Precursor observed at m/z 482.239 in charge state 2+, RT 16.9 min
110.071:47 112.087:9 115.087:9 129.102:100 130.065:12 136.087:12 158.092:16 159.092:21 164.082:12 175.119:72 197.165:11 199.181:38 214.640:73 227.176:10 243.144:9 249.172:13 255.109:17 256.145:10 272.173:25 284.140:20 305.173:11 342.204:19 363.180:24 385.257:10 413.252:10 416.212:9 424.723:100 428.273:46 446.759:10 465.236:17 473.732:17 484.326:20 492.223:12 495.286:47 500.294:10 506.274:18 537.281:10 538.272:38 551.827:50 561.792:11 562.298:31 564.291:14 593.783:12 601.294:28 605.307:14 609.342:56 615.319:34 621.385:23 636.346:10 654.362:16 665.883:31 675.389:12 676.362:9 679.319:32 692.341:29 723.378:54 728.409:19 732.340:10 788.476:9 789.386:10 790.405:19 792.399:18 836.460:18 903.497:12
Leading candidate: DRSLEMGR, probability 99%
Mods: none; Formula: C37H66N14O14S; Monoisotopic mass: 962.4604 Da; Explained intensity: 22%; Bond coverage: 7 of 7; Peptide ends: one end was not made by the enzyme; Stretches of unproven order: none
Fragment annotation: Imm-R-NH3 112.087, y1-NH3+ 158.092, y1+ 175.119, b2-NH3+ 255.109, y3+ 363.180, y7-NH3++ 416.212, y7++ 424.723, y4+ 492.223, b5+ 601.294, y5+ 605.307, y6+ 692.341, b6+ 732.340

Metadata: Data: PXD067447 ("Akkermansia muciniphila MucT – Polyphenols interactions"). Species: Akkermansia muciniphila ATCC BAA-835. The sample: strain: MucT (ATCC BAA-835); material: cells; medium: basal medium; treatment: vehicle control; time: 21 h. Proteins were cut into peptides with trypsin. Instrument and fragmentation method: Orbitrap Exploris 480, HCD.